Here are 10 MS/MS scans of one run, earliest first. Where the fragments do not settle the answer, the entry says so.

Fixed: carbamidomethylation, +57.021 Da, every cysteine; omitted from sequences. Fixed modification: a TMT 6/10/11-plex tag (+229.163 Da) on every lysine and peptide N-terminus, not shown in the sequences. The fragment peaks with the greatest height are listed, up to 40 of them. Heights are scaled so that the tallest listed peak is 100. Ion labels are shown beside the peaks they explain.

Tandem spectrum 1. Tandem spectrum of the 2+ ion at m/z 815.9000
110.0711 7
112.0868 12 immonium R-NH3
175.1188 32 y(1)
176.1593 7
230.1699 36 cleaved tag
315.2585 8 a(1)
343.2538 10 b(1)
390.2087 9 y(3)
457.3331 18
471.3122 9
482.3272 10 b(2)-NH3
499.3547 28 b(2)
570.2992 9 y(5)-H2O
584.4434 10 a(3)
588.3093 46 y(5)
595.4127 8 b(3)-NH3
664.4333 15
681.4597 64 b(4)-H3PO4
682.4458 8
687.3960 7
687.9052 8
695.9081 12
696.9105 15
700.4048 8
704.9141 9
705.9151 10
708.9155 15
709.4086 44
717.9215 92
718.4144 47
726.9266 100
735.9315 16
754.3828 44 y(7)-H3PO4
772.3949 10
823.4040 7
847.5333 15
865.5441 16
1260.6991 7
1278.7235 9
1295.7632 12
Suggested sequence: LRLS[Phospho]PS[Phospho]PTSQR
Confidence: medium
Also possible: LRLS[Phospho]PSPT[Phospho]SQR - very low
Precursor neutral mass: 1629.785 Da

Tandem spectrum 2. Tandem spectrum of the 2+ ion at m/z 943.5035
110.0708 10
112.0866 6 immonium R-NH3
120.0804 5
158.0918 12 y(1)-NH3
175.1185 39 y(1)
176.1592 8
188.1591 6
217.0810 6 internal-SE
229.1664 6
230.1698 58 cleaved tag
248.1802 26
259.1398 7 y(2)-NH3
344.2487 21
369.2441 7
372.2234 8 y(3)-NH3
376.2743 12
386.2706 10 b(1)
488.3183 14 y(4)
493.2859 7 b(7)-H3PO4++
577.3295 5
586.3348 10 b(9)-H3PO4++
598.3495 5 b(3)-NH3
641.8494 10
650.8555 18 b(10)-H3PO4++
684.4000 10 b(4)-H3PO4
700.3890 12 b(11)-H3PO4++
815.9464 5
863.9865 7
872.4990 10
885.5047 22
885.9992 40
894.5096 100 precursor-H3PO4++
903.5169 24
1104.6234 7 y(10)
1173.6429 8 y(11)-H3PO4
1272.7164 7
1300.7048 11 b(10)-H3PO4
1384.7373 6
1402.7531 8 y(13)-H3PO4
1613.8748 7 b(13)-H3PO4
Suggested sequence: RTQS[Phospho]SLTVSEVLTR
Confidence: fairly high
Also possible: RTQSSLT[Phospho]VSEVLTR - very low
Chemical formula: C73[13C]4H138N22[15N]O29P | Theoretical neutral mass: 1884.9873 Da | Explained intensity: 60% | Precursor neutral mass: 1884.992 Da | Residues whose order the peaks leave open: T2-S4, S5-E10, V11-T13

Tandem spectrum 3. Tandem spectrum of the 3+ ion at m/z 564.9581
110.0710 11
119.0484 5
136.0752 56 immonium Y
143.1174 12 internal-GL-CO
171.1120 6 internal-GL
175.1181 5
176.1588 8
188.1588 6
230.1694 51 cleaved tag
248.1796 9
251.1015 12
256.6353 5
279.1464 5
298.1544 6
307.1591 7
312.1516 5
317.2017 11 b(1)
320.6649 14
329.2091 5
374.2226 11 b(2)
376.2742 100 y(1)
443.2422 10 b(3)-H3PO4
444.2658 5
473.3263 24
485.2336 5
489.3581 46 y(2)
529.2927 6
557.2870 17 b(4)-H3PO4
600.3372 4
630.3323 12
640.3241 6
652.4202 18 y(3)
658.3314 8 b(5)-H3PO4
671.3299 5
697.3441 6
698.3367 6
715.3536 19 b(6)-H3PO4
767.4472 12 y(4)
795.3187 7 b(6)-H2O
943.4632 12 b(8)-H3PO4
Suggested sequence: SGS[Phospho]NTGLDYIK
Confidence: high
Chemical formula: C65[13C]8H120N15[15N]2O26P | Theoretical neutral mass: 1691.8537 Da | Explained intensity: 68% | Precursor neutral mass: 1691.852 Da | Residues whose order the peaks leave open: S3-L7

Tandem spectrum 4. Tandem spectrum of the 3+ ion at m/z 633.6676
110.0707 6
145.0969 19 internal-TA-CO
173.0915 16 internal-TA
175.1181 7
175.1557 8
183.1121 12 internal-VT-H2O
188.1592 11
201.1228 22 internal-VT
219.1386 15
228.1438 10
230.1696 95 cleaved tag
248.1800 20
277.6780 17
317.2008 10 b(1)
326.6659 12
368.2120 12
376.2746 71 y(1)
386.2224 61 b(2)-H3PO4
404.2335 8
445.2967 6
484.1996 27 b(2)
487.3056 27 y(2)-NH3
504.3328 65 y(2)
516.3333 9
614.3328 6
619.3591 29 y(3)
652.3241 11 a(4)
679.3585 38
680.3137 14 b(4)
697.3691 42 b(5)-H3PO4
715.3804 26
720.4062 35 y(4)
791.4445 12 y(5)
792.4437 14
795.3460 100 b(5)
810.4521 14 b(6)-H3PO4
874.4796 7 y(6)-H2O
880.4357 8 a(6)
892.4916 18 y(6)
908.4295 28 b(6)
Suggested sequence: SS[Phospho]PVDLVTATDQK
Confidence: high
Chemical formula: C73[13C]8H138N17[15N]2O30P | Theoretical neutral mass: 1897.9804 Da | Explained intensity: 77% | Precursor neutral mass: 1897.981 Da | Residues whose order the peaks leave open: P3-V4

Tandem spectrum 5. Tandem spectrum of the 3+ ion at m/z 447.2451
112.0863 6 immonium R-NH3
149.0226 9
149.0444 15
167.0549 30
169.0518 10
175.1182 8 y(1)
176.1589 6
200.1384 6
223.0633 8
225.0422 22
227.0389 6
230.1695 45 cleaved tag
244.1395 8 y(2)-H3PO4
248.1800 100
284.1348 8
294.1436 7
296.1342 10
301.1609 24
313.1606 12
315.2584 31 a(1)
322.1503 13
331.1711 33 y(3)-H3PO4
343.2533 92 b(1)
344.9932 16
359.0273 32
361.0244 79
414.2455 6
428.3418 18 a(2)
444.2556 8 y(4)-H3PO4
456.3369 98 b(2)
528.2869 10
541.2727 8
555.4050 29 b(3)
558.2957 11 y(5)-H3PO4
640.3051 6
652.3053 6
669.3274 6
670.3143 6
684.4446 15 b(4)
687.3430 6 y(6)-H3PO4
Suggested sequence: LIVENLSS[Phospho]R
Confidence: fairly high
Also possible: LIVENLS[Phospho]SR - very low
Chemical formula: C52[13C]4H100N14[15N]O20P | Theoretical neutral mass: 1338.7111 Da | Explained intensity: 47% | Precursor neutral mass: 1338.713 Da | Residues whose order the peaks leave open: N5-S8

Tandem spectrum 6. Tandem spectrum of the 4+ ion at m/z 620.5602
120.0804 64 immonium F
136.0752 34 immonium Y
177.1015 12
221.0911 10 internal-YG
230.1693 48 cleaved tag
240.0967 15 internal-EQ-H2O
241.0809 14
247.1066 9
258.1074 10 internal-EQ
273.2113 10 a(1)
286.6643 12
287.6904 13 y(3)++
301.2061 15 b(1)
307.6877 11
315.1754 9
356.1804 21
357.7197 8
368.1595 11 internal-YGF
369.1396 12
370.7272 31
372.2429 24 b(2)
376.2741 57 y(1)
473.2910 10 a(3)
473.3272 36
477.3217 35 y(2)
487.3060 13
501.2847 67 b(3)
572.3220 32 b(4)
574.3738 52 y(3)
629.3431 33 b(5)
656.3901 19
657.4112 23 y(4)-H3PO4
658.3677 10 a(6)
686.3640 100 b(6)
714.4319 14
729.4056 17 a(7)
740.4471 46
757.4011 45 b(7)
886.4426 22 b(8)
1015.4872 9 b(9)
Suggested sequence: AAEAGGAEEQYGFLTT[Phospho]PTK
Confidence: fairly high
Also possible: AAEAGGAEEQYGFLT[Phospho]TPTK - very low
Chemical formula: C101[13C]8H170N23[15N]2O38P | Theoretical neutral mass: 2478.2085 Da | Explained intensity: 74% | Precursor neutral mass: 2478.212 Da | Residues whose order the peaks leave open: Q10-T16

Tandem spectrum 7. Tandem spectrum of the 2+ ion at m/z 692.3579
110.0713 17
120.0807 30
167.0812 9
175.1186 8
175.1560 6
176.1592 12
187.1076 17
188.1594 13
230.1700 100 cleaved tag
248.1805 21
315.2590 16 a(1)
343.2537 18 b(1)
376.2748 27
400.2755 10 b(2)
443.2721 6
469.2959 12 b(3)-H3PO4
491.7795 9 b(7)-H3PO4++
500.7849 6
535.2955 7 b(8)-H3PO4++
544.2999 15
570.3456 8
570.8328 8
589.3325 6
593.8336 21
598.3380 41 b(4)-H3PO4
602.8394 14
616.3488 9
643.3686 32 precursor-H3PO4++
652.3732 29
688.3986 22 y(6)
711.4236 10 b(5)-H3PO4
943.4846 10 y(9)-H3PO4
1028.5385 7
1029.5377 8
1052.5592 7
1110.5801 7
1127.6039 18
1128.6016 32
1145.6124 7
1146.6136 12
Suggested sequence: LGS[Phospho]EIRDSVV
Confidence: fairly high
Also possible: LGSEIRDS[Phospho]VV - very low
Chemical formula: C53[13C]4H100N14[15N]O22P | Theoretical neutral mass: 1382.7010 Da | Explained intensity: 43% | Precursor neutral mass: 1382.701 Da | Residues whose order the peaks leave open: S3-E4, I5-V10

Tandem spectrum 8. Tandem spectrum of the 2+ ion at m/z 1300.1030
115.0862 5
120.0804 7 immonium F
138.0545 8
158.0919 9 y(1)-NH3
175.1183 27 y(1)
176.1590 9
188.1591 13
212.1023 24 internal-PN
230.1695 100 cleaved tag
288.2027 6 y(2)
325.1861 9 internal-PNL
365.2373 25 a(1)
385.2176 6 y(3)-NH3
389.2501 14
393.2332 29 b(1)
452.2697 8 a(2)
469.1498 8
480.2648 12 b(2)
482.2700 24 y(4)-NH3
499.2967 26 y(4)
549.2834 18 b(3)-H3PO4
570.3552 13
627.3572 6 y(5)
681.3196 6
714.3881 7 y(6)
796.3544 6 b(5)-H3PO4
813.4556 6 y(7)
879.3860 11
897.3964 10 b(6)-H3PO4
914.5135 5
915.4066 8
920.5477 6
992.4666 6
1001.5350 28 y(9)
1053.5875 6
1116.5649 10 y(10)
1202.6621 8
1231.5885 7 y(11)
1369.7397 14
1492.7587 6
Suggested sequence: YSS[Phospho]CSTIFLDDSTVSQPNLR
Confidence: low
Also possible: YSSCS[Phospho]TIFLDDSTVSQPNLR - very low; YSSCST[Phospho]IFLDDSTVSQPNLR - very low
Precursor neutral mass: 2598.191 Da

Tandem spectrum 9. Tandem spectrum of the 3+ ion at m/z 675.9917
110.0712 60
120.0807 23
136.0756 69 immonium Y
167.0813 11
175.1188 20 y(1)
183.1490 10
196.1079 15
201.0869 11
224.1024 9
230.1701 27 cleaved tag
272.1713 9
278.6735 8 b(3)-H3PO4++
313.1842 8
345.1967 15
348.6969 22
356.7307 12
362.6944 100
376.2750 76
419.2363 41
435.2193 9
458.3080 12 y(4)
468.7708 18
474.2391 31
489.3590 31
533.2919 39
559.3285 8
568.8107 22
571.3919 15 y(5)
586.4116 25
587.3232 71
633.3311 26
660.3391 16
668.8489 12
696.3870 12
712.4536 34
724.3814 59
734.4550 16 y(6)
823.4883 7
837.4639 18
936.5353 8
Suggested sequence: RTS[Phospho]S[Phospho]EDNLYLAVLR
Confidence: low
Also possible: RT[Phospho]SS[Phospho]EDNLYLAVLR - very low
Precursor neutral mass: 2024.953 Da

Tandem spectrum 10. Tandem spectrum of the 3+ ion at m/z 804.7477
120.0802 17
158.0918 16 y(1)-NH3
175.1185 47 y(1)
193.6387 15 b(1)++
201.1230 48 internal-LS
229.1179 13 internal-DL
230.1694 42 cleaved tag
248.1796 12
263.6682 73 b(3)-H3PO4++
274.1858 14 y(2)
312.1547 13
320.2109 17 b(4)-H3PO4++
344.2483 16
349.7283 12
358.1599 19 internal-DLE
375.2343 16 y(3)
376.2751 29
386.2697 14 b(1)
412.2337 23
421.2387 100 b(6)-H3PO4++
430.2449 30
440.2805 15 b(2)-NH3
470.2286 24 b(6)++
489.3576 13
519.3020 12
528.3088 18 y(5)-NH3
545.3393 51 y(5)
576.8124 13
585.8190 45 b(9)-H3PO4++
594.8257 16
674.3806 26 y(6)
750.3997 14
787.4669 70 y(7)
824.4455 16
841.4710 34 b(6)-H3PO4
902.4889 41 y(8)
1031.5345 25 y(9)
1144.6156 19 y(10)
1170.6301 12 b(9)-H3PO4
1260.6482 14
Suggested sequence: RAS[Phospho]LSDLTDLEDIEGLTVR
Confidence: high
Chemical formula: C96[13C]4H172N26[15N]O39P | Theoretical neutral mass: 2411.2148 Da | Explained intensity: 76% | Precursor neutral mass: 2411.221 Da | Residues whose order the peaks leave open: A2-D6, L7-D9, G15-L16

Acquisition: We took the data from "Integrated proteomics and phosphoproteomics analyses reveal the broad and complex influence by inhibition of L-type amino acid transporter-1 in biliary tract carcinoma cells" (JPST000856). Species of origin: Homo sapiens. The sample: strain: KKU-213; material: biliary tract cancer cells; extract: IMAC phosphopeptide enrichment. Enzyme used for proteolysis: trypsin. The measurements were made on Q Exactive.